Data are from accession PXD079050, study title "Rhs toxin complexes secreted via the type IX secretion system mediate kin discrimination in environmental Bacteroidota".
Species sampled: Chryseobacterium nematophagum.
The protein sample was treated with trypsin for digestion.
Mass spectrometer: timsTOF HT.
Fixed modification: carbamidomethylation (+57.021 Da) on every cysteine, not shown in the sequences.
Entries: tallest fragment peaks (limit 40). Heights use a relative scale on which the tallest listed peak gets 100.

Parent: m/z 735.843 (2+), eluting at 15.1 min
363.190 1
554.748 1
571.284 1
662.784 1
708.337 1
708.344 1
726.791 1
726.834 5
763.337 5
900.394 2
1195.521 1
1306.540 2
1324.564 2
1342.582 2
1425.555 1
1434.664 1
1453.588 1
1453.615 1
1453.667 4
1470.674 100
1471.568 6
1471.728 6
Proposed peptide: RGEFSADHHASEK, 90%
Monoisotopic mass: 1469.6648 Da | Matched intensity: 83% | Backbone bonds with an ion: 5 of 12 | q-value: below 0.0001 | Residues the ladder does not order: R1-D7, H9-A10
Fragment matches: 363.19 is y3, 554.75 is b10^2, 571.28 is y5, 662.78 is b12^2, 708.34 is y6, 726.83 is precursor-H2O^2, 763.34 is b7, 900.39 is b8, 1195.52 is b11, 1306.54 is b12-H2O, 1324.56 is b12, 1470.67 is precursor